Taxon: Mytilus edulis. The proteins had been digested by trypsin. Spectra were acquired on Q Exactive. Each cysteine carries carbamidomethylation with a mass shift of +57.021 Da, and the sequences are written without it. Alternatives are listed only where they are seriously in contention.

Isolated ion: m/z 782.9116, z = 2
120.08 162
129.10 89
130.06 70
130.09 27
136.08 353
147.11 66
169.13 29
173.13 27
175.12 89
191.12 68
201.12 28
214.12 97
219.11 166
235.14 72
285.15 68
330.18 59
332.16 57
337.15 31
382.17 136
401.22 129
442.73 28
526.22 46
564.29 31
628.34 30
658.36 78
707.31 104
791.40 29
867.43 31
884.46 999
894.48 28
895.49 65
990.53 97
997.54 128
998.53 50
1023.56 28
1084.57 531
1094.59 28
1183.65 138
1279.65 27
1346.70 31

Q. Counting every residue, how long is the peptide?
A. 14 residues long.

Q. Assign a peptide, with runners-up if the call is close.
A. FAYVSLPENNAIAR
Posterior probability: 99%
Also possible: none close

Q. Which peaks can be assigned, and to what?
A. {"imm(F)": 120.08, "imm(Y)": 136.08, "internal-SL-CO": 173.13, "y1": 175.12, "a2": 191.12, "internal-SL": 201.12, "b2": 219.11, "b3": 382.17, "y8++": 442.73, "internal-PENNA": 526.22, "y6": 658.36, "y8-NH3": 867.43, "y8": 884.46, "y9": 997.54, "y10": 1084.57, "y11": 1183.65, "y12": 1346.70}

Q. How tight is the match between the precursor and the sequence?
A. The theoretical m/z is 782.9095, which gives an error of +2.6 ppm.

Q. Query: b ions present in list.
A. b2 and b3.

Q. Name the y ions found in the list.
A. y1, y6, y8, y9, y10, y11 and y12.

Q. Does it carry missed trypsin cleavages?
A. No, none.